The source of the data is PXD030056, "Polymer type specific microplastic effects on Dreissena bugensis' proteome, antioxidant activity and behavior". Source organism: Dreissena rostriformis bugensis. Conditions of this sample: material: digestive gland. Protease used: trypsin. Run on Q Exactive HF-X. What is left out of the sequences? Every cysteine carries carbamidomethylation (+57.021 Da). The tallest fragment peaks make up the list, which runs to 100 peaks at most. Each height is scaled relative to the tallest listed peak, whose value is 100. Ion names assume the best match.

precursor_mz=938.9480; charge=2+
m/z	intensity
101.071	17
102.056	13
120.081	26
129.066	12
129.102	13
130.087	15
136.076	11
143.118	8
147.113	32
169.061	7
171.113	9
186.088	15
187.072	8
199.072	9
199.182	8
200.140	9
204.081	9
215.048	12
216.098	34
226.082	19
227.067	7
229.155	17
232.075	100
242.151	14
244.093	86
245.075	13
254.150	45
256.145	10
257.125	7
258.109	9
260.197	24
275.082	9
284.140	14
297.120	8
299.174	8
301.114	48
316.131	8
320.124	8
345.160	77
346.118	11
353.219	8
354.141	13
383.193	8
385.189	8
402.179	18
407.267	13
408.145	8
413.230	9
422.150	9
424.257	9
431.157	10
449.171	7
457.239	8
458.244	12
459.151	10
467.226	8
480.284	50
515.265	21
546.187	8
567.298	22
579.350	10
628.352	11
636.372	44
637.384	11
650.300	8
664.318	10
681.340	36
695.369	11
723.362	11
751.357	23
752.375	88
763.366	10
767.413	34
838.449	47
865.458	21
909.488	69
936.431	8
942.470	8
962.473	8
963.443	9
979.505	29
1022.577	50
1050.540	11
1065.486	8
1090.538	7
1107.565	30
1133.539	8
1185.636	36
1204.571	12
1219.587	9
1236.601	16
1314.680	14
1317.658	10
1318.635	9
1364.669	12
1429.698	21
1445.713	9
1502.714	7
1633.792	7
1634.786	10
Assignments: y1+ (147.113), y2+ (260.197), y4+ (480.284), y5+ (579.350), y6+ (636.372), y7+ (767.413), y8+ (838.449), y9+ (909.488), y10+ (1022.577), y11+ (1185.636), y12+ (1314.680), y13+ (1429.698), y15+ (1633.792), b2+ (244.093), b3+ (301.114), y1-H2O+ (129.102), y1-NH3+ (130.087), b2-H2O+ (226.082), b2-NH3+ (227.067), b4-NH3+ (431.157), b5-NH3+ (546.187), a2+ (216.098), int(GFD) (320.124), int(MGVG) (345.160), immonium E (102.056), immonium F (120.081), immonium Y (136.076), y15+ 13C (1634.786)
Plausible peptides:
#1 NEGFDEYLAAMGVGYIK, fairly confident, 90%
Mods: none
Chemical formula: C85H125N19O27S
Monoisotopic mass: 1875.8713 Da
Mass error: +5.4 ppm
Matched intensity: 44%
From protein: Cytosolic fatty-acid binding proteins domain-containing protein (DPMN_011086, A0A9D4S5P8)
Residues: 19-35
Residues whose order the peaks leave open: N1-E2, G14-Y15